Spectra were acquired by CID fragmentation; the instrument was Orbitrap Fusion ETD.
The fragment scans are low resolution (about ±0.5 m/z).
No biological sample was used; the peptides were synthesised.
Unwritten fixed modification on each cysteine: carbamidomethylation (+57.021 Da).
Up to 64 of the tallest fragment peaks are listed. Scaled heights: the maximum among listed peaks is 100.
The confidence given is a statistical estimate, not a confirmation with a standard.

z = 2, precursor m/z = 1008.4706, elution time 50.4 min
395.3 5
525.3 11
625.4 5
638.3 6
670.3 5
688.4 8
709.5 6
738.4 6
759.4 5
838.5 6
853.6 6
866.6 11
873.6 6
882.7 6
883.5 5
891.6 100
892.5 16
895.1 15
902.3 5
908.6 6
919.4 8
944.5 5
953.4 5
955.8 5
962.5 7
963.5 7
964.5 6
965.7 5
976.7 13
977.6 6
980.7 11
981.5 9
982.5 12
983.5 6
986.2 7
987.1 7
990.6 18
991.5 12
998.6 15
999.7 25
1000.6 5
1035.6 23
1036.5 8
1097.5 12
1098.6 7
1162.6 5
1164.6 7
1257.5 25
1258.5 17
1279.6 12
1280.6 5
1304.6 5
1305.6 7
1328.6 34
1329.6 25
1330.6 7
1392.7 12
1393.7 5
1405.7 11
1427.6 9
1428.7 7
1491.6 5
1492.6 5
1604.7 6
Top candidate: FSPEQVACVCEALLQAGH (99%)
Monoisotopic mass: 2014.9241 Da
Precursor mass error: +1.3 ppm
Share of listed intensity explained: 54%
Cleavages seen: 11 of 17
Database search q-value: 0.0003
Peptide ends: one end was not made by the enzyme
Residues whose order the peaks leave open: F1-S2, P3-Q5, Q15-H18
Labelled peaks: y4-NH3 (395.3), y5 (525.3), y6 (638.3), b6-H2O (670.3), b6 (688.4), y7 (709.5), b7 (759.4), y8 (838.5), y16^2 (891.6), b8-NH3 (902.3), b8 (919.4), y9 (998.6), p-H2O^2 (999.7), y10 (1097.5), y10 isotope (1098.6), y11 (1257.5), y11 isotope (1258.5), a11 (1279.6), y12 (1328.6), y12 isotope (1329.6), y13 (1427.6), y13 isotope (1428.7), b13 (1491.6), b13 isotope (1492.6), b14 (1604.7)